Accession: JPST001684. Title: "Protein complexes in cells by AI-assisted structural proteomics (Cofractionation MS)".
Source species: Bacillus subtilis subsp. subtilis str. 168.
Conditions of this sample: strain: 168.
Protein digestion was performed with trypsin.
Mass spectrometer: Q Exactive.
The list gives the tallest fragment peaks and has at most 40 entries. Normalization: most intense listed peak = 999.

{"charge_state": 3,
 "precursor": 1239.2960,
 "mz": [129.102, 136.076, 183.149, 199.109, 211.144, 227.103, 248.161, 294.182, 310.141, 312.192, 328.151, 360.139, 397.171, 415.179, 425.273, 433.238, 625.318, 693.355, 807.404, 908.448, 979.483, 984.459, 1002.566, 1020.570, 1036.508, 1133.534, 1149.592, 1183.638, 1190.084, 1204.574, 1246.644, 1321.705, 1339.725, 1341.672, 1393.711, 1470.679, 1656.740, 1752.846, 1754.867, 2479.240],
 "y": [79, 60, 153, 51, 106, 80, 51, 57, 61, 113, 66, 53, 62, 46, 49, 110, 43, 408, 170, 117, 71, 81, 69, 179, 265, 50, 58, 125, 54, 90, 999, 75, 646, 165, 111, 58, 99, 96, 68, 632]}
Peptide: none found